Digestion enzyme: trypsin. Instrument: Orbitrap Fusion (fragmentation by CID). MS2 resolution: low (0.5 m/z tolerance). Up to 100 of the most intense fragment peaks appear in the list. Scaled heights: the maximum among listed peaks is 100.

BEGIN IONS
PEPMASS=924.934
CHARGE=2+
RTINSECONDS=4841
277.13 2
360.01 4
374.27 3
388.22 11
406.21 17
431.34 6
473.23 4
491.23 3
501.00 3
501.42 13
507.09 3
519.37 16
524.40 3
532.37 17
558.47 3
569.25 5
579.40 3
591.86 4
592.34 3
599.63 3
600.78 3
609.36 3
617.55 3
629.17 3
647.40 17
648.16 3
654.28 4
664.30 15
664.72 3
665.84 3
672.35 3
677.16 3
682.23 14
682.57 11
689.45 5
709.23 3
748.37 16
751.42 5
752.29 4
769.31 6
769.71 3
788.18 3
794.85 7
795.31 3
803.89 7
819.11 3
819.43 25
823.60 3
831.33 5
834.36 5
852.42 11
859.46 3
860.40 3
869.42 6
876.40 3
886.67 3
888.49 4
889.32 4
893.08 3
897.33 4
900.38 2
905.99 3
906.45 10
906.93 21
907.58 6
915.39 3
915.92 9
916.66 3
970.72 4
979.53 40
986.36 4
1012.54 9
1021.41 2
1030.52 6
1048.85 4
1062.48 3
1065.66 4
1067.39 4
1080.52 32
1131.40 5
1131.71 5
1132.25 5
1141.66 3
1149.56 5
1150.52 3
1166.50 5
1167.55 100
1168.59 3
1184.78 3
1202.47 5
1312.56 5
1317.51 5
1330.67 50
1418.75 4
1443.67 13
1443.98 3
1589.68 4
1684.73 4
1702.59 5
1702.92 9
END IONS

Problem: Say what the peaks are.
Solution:
374.27	y3 +NIK
431.34	y4 +G
532.37	y5 +T
647.40	y6 +D
748.37	y7 +T
819.43	y8 +A
979.53	y9 +C[+57.0215]
1080.52	y10 +T
1167.55	y11 +S
1330.67	y12 +Y
665.84	y12^2+
1443.67	y13 +L
803.89	y14^2+ +Y
406.21	b3 +ELY
519.37	b4 +L
682.23	b5 +Y
769.31	b6 +S
1030.52	b8 +TC[+57.0215]
1202.47	b10 +AT
1317.51	b11 +D
1418.75	b12 +T
1589.68	b14 +GN
1702.92	b15 +I
1062.48	y10-H2O
1149.56	y11-H2O
1312.56	y12-H2O
388.22	b3-H2O
501.42	b4-H2O
664.30	b5-H2O
751.42	b6-H2O
852.42	b7-H2O
1012.54	b8-H2O
1684.73	b15-H2O
491.23	a4
654.28	a5
915.92	precursor-H2O^2+
1168.59	y11 isotope

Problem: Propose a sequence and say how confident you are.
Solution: ELYLYSTC[+57.0215]ATDTGNIK
Est. probability: 0.99

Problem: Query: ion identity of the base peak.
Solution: Peak at m/z 1167.55, assigned y11: the last 11 residues (STCATDTGNIK), charge 1+.